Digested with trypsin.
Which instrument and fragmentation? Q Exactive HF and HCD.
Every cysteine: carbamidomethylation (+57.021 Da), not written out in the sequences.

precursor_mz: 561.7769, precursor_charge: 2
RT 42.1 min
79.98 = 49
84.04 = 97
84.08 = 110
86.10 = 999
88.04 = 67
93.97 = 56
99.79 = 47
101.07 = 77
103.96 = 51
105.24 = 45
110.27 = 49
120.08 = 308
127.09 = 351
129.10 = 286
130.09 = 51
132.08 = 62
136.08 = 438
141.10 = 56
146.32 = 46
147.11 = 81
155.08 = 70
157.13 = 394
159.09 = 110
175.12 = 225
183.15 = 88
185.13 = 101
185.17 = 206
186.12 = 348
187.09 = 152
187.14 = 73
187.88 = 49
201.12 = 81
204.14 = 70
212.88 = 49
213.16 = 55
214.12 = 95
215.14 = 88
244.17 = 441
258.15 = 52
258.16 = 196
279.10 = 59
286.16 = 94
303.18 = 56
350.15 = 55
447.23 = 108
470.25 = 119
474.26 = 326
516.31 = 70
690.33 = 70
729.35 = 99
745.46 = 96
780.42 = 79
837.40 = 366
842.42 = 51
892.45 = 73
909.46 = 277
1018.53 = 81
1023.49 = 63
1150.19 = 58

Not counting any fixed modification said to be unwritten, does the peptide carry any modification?
None.

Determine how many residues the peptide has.
Residue count: 9.

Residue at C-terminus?
K (lysine).

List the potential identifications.
VWFTDPTEK
Confidence: confident
Close rivals: nothing close

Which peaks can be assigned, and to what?
147.11 is y1, 474.26 is y4, 690.33 is y6, 837.40 is y7, 1023.49 is y8, 286.16 is b2, 129.10 is y1-H2O, 130.09 is y1-NH3, 258.15 is y2-H2O, 258.16 is a2, 84.04 is immonium E-H2O, 84.08 is immonium K-NH3, 88.04 is immonium D, 120.08 is immonium F, 159.09 is immonium W

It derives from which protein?
Sll1233 protein (sll1233, P74011), residues 65 to 73.